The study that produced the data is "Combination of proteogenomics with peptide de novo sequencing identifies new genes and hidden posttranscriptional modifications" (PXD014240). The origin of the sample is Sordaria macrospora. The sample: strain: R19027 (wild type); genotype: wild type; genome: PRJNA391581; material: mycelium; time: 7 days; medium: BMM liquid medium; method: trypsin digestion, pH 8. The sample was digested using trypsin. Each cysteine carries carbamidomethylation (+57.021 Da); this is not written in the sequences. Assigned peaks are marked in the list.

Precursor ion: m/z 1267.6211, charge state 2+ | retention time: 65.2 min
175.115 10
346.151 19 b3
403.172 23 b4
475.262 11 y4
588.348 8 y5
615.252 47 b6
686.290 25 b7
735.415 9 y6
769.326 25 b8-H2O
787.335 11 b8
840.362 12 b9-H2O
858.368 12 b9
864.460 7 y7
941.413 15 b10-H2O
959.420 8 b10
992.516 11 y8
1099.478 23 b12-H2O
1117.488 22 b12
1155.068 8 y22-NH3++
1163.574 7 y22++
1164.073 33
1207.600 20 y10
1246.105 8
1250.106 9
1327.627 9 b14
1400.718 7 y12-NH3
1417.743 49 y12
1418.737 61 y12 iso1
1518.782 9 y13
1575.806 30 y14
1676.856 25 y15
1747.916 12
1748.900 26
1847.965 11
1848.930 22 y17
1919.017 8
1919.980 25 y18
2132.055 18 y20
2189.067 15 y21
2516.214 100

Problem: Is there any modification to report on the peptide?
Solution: Yes, the peptide bears cyclisation to pyroglutamate on the N-terminus.

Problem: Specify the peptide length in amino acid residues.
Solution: It contains 24 residues.

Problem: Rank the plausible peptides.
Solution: (pyro)-QPHGPDATATGTPLSQQEFLNSVR (very strong, 99%)

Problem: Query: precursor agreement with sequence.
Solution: Taking 1267.6171 as the calculated m/z, the error equals +3.1 ppm.

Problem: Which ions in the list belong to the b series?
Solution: b3, b4, b6, b7, b8, b9, b10, b12 and b14.

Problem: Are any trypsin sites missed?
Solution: Missed cleavages: none.